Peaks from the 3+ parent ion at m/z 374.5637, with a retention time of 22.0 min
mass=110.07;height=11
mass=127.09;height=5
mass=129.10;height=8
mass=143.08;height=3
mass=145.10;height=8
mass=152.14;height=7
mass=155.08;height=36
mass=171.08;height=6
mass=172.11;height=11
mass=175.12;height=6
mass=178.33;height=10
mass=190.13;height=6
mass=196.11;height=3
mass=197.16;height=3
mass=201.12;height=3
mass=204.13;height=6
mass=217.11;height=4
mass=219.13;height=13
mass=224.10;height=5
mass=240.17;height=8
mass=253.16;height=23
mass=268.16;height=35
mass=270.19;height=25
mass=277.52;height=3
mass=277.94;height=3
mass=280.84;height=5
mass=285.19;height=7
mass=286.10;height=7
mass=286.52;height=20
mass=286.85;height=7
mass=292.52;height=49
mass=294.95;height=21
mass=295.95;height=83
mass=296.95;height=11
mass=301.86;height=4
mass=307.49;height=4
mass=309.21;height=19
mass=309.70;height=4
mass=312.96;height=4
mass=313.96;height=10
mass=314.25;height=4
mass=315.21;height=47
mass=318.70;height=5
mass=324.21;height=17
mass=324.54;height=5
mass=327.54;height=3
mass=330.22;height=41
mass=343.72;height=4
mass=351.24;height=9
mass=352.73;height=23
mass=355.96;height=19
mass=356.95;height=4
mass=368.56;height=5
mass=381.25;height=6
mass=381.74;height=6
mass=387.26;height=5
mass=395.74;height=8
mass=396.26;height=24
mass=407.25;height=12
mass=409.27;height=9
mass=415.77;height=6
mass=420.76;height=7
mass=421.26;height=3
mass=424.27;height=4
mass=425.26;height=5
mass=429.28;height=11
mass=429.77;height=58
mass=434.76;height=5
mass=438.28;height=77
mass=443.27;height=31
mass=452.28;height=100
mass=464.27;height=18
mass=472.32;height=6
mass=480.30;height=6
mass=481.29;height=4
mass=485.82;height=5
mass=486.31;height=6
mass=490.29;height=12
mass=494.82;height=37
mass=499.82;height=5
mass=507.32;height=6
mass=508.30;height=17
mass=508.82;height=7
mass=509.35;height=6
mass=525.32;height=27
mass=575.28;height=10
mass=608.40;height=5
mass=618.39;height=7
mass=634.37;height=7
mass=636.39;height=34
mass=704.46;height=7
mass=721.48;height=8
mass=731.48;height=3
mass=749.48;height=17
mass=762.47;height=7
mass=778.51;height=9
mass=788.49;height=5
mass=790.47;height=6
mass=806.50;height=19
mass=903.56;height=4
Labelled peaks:
Imm-H	110.07
b2-NH3^2+	127.09
y2-H2O	201.12
b3^2+	204.13
y2	219.13
b2-NH3	253.16
internal-PGL	268.16
b2	270.19
b5-H2O^2+	309.70
b5^2+	318.70
prec-H2O^3+	368.56
internal-PGLL	381.25
b7^2+	395.74
internal-KPGL	396.26
b3	407.25
b8-H2O^2+	443.27
b8^2+	452.28
a4	480.30
b4-H2O	490.29
b9-H2O^2+	499.82
b4	508.30
b9^2+	508.82
a5	608.40
b5-H2O	618.39
b5	636.39
a7	762.47
b7	790.47
b8	903.56
Peptide candidates:
  LRHTKPGLLS [confident, 99%]
PTMs: none; Chemical formula: C50H88N16O13; Calculated mass: 1120.6717 Da; Mass error: -2.1 ppm; Matched intensity: 31%; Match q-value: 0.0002; Observed mass: 1120.669 Da; Peptide ends: one end was not made by the enzyme

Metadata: Species in the dataset: Yarrowia lipolytica and Rhodotorula toruloides. Sample details: strain: IFO0880; material: cells; method: label-free data-dependent acquisition, Orbitrap Fusion Lumos. Digest: trypsin. The data were collected using HCD fragmentation.